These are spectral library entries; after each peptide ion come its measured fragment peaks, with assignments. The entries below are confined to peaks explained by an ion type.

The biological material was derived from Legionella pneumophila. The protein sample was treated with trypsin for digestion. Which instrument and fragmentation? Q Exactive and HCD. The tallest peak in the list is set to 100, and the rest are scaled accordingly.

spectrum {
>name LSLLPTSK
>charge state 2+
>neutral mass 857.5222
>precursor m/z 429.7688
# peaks
- [432.245] 100 <y4>
- [745.446] 53 <y7>
- [173.129] 43 <a2>
- [658.414] 35 <y6>
- [201.123] 31 <b2>
- [545.329] 26 <y5>
- [296.197] 18 <b3-H2O>
- [414.235] 18 <y4-H2O>
- [234.145] 12 <y2>
- [199.181] 12 <int LL-CO>
- [227.175] 7 <int LL>
- [129.102] 7 <y1-H2O>
- [314.207] 6 <b3>
- [527.319] 5 <y5-H2O>
- [183.113] 5 <b2-H2O>
- [147.113] 5 <y1>
- [335.193] 4 <y3>
- [727.434] 4 <y7-H2O>
- [268.129] 4 <int PTS-H2O>
- [286.140] 4 <int PTS>
- [216.134] 4 <y2-H2O>
- [199.108] 3 <int PT>
}
Probability correct: 99%

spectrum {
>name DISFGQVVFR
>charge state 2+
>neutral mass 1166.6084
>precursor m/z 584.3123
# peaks
- [201.123] 100 <a2>
- [939.505] 57 <y8>
- [705.405] 44 <y6>
- [120.081] 23 <F immonium>
- [229.118] 22 <b2>
- [852.473] 20 <y7>
- [207.113] 19 <int SF-CO>
- [298.140] 11 <b3-H2O>
- [520.325] 10 <y4>
- [175.119] 8 <y1>
- [421.255] 8 <y3>
- [316.150] 7 <b3>
- [648.383] 7 <y5>
- [322.187] 7 <y2>
- [219.149] 6 <int VF-CO>
- [235.108] 6 <int SF>
- [101.071] 3 <Q immonium>
- [247.144] 3 <int VF>
}
Probability correct: 99%

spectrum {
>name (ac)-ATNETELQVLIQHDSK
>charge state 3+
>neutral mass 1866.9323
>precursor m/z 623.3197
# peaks
- [840.458] 100 <y7>
- [129.102] 99 <y1-H2O>
- [727.374] 74 <y6>
- [939.526] 64 <y8>
- [234.145] 60 <y2>
- [110.072] 49 <H immonium>
- [486.231] 48 <y4>
- [614.291] 46 <y5>
- [114.055] 36 <b1>
- [311.135] 34 <b3-H2O>
- [147.113] 32 <y1>
- [1067.583] 30 <y9>
- [101.071] 30 <Q immonium>
- [597.261] 26 <y5-NH3>
- [215.103] 25 <b2>
- [341.218] 24 <int LQV>
- [349.172] 21 <y3>
- [345.141] 20 <int TNE>
}
Probability correct: 99%

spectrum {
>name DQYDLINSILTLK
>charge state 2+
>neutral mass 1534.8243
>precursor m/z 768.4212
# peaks
- [244.093] 100 <b2>
- [788.488] 37 <y7>
- [901.572] 34 <y8>
- [1292.747] 26 <y11>
- [1129.683] 26 <y10>
- [227.066] 23 <b2-NH3>
- [361.244] 19 <y3>
- [522.183] 16 <b4>
- [1014.656] 16 <y9>
- [474.329] 15 <y4>
- [226.082] 12 <b2-H2O>
- [147.113] 11 <y1>
- [674.445] 10 <y6>
- [136.076] 10 <Y immonium>
- [505.157] 10 <b4-NH3>
- [407.156] 9 <b3>
- [260.197] 8 <y2>
- [392.181] 7 <int YDL>
- [635.267] 6 <b5>
- [216.098] 6 <a2>
- [279.097] 6 <int YD>
- [587.412] 5 <y5>
- [390.129] 4 <b3-NH3>
- [428.250] 4 <int LINS>
- [129.102] 4 <y1-H2O>
- [229.118] 3 <int DL>
- [315.166] 3 <int INS>
- [130.086] 3 <y1-NH3>
}
Probability correct: 99%